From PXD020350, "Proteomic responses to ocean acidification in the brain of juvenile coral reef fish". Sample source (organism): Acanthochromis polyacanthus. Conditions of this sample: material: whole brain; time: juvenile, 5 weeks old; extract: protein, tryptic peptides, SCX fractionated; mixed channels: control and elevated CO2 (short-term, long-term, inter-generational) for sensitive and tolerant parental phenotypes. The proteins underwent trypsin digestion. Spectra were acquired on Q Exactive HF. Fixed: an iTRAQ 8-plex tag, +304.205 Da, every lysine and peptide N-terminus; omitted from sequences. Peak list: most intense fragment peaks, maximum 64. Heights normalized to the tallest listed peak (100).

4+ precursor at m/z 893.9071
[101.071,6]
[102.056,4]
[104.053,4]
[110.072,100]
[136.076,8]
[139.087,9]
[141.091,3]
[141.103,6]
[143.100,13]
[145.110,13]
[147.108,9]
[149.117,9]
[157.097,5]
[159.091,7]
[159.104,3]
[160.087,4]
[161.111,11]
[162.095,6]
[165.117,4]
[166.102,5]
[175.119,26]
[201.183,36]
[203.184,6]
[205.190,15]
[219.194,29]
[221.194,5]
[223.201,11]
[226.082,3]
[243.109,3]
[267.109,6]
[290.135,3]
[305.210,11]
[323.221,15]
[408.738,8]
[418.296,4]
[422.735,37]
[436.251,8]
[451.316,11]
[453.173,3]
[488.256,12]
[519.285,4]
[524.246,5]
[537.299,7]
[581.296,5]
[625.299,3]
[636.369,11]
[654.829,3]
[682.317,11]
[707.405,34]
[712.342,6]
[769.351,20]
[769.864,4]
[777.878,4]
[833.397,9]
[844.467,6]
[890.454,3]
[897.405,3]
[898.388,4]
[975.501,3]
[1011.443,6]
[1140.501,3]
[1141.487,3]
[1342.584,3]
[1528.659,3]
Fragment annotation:
y1 +R: 175.119
y4 +SFD: 524.246
y5 +T: 625.299
y6 +G: 682.317
y7 +S: 769.351
y8 +Q: 897.405
y9 +N: 1011.443
y10 +E: 1140.501
y12 +TT: 1342.584
y14 +AD: 1528.659
b1 +M: 436.251
b2 +T: 537.299
b3 +V: 636.369
b4 +A: 707.405
b5 +H: 844.467
b5++: 422.735
b6 +M: 975.501
b6++: 488.256
b7++ +W: 581.296
b8++ +F: 654.829
b9++ +D: 712.342
b11++ +NQ: 833.397
b2-H2O: 519.285
int NQ: 243.109
int HE: 267.109
int HEAD: 453.173
imm Q: 101.071
imm E: 102.056
imm M: 104.053
imm H: 110.072
imm W: 159.091
cleaved tag: 305.210
Top candidate: MTVAHMWFDNQIHEADTTENQSGTSFDR [99%]
Molecular formula: C145[13C]7H226N43[15N]O52S2; Bonds covered: 20 of 27; Precursor neutral mass: 3571.599 Da; Order not shown by the fragments: N10-Q11, I12-E14, A15-D16, S25-D27